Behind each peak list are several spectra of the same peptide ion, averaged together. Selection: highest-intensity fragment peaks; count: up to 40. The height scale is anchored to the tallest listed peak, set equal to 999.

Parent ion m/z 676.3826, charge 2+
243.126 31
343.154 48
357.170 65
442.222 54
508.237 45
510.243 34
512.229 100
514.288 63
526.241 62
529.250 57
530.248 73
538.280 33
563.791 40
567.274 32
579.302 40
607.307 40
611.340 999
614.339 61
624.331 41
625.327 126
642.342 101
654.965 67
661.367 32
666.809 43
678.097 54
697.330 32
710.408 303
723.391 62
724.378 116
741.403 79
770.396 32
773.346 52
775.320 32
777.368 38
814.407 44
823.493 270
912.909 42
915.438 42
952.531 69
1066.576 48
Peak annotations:
m/z 514.288: y4
m/z 611.340: y5 +P
m/z 710.408: y6 +V
m/z 823.493: y7 +L
m/z 952.531: y8 +E
m/z 1066.576: y9 +N
m/z 529.250: b5
m/z 642.342: b6 +L
m/z 741.403: b7 +V
m/z 512.229: b5-NH3
m/z 624.331: b6-H2O
m/z 723.391: b7-H2O
m/z 724.378: b7-NH3
m/z 614.339: a6
m/z 243.126: int. EL
m/z 343.154: int. VNE
m/z 357.170: int. NEL
m/z 442.222: int. VVNE
Possible sequences:
1. SVVNELVPPELR: confident
Modifications: none; Calculated monoisotopic mass: 1350.7507 Da; Residues whose order the peaks leave open: S1-V3, P9-R12

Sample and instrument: The sample is from Zea mays. Frag. method: CID.